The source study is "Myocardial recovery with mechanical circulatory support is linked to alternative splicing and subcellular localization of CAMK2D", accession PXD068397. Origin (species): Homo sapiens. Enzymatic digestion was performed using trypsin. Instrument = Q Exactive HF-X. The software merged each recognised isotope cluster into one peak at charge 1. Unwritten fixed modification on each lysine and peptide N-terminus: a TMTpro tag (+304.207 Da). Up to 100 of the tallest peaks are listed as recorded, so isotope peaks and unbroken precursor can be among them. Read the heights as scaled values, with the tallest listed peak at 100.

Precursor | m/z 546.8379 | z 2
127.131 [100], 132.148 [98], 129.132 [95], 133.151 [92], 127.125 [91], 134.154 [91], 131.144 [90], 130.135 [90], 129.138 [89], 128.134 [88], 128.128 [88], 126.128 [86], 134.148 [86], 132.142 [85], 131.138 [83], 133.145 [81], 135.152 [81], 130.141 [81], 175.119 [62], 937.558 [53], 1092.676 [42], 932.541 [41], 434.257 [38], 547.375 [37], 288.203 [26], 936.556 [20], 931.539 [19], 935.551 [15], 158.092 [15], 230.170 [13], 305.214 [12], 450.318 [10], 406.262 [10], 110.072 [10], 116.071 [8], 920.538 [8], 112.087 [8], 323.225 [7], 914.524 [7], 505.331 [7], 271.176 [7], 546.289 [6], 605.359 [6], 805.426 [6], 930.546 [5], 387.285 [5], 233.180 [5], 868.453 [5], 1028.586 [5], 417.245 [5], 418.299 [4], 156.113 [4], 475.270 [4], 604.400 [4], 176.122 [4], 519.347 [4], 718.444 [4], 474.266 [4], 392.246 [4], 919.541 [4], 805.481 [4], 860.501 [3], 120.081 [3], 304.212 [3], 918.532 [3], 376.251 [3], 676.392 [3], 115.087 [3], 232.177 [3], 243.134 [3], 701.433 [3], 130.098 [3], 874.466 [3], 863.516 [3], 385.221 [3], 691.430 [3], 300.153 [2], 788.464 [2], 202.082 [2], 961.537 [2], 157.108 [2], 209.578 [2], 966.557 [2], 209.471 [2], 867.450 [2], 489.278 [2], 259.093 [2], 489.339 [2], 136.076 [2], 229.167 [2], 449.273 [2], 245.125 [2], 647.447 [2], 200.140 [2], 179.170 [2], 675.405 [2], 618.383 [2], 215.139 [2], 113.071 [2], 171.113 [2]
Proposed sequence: SLVSNLR
Estimated confidence: fairly confident
Elemental formula: C41[13C]7H86N12[15N]2O14; Monoisotopic mass: 1091.6623 Da; Precursor error: -1.0 ppm; Cleavages seen: 6 of 6; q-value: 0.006; Protein: Interferon-induced 35 kDa protein (IFI35, P80217); Position in protein: 65-71; Taxon: Homo sapiens; Neutral mass: 1091.661 Da; Order not shown by the fragments: none
Ion assignments:
- imm(R-NH3), 112.087
- reporter ion, 126.128
- reporter ion, 127.125
- reporter ion, 127.131
- reporter ion, 128.128
- reporter ion, 128.134
- reporter ion, 129.132
- reporter ion, 129.138
- reporter ion, 130.135
- reporter ion, 130.141
- reporter ion, 131.138
- reporter ion, 131.144
- reporter ion, 132.142
- reporter ion, 132.148
- reporter ion, 133.145
- reporter ion, 133.151
- reporter ion, 134.148
- reporter ion, 134.154
- reporter ion, 135.152
- y1-H2O, 157.108
- y1-NH3, 158.092
- y1, 175.119
- y1 isotope, 176.122
- y2-NH3, 271.176
- y2, 288.203
- intact tag, 305.214
- y3-NH3, 385.221
- b1, 392.246
- y4, 489.278
- b2, 505.331
- b3, 604.400
- b4, 691.430
- y6, 701.433
- b5, 805.481
- p, 1092.676